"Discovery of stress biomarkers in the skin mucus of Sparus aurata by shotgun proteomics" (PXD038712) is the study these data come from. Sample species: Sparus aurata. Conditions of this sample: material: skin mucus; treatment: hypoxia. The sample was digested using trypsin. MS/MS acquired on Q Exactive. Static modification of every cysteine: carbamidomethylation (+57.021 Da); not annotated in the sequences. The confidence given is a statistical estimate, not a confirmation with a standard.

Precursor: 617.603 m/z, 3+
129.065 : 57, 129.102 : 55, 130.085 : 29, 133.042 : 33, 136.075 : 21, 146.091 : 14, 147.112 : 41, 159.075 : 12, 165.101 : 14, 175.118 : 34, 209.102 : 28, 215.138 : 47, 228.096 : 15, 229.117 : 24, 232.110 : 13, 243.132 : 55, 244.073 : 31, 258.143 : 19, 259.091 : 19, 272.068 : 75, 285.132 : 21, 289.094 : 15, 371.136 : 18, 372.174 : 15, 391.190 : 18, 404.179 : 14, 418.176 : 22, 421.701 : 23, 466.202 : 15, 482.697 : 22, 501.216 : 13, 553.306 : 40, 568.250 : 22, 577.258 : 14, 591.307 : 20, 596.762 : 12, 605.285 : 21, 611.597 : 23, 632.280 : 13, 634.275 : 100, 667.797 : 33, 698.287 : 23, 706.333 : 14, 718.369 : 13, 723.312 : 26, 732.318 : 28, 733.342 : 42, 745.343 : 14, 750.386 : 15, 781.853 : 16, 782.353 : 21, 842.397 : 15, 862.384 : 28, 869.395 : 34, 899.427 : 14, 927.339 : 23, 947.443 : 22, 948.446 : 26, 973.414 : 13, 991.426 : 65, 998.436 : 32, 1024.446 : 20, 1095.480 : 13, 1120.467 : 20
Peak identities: y1 = 147.112 | y5 = 591.307 | y6 = 706.333 | y7 = 869.395 | y8 = 998.436 | y9^2+ = 568.250 | y10^2+ = 596.762 | y11^2+ = 632.280 | y12^2+ = 667.797 | y13^2+ = 732.318 | y14^2+ = 781.853 | b2 = 289.094 | y1-H2O = 129.102 | y1-NH3 = 130.085 | y2-NH3 = 258.143 | y13-H2O^2+ = 723.312 | b2-NH3 = 272.068 | b3-NH3 = 371.136 | b7-H2O = 698.287 | b8-H2O^2+ = 418.176 | b9-H2O^2+ = 482.697 | parent-H2O^3+ = 611.597 | immonium C(cam) = 133.042 | immonium Y = 136.075 | y14^2+ 13C = 782.353
Likeliest peptide: QCVEAAGHEYDTNTQK (0.99)
Molecular formula: C75H115N23O30S; Calculated mass: 1849.7901 Da; Share of listed intensity explained: 40%; Cleavages seen: 11 of 15; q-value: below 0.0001; Organism: Sparus aurata; Observed mass: 1849.787 Da